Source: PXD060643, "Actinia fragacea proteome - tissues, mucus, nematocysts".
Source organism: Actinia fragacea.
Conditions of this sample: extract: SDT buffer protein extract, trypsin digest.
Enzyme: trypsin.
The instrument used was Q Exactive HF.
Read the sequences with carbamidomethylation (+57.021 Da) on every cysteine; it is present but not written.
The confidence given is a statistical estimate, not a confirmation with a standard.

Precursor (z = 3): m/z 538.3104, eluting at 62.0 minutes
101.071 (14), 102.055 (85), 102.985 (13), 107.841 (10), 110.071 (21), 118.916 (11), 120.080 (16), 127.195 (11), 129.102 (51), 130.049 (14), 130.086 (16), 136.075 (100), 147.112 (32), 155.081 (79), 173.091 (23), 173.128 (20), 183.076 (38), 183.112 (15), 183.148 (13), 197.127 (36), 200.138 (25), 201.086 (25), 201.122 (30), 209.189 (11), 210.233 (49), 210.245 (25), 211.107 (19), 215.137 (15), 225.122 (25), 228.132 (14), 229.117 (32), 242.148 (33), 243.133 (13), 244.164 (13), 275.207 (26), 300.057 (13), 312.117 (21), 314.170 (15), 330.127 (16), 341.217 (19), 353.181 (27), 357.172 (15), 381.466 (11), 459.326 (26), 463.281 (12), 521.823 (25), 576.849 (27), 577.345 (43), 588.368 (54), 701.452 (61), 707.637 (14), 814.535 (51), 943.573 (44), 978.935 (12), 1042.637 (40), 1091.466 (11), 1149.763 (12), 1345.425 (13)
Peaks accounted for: y1 +K at 147.112 | y2 +K at 275.207 | y4 +AL at 459.326 | y5 +E at 588.368 | y6 +L at 701.452 | y7 +L at 814.535 | y8 +E at 943.573 | y9 +V at 1042.637 | y9(2+) at 521.823 | b2 +EA at 201.086 | b3 +E at 330.127 | y1-18 at 129.102 | y1-17 at 130.086 | y8-18(2+) at 463.281 | y10-18(2+) at 576.849 | y10-17(2+) at 577.345 | b2-18 at 183.076 | b3-18 at 312.117 | a1 at 102.055 | a2 at 173.091 | internal QV-28 at 200.138 | internal VE-28 at 201.122 | internal VE-18 at 211.107 | internal EL-28 at 215.137 | internal EL-18 at 225.122 | internal QV at 228.132 | internal VE at 229.117 | internal LQ at 242.148 | internal EL at 243.133 | internal AEL at 314.170 | internal LQV at 341.217 | internal QVE at 357.172 | Imm-Q at 101.071
Call: EAELQVELLEALKK
Certainty: firm
Monoisotopic mass: 1611.9083 Da; Precursor mass error: +0.6 ppm; Matched intensity: 63%; Bonds covered: 10 of 13; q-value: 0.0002; Source protein: Major antigen-like (LOC116302482, A0A6P8ILJ0); Observed mass: 1611.909 Da; Order not shown by the fragments: E1-A2, L4-Q5, A11-L12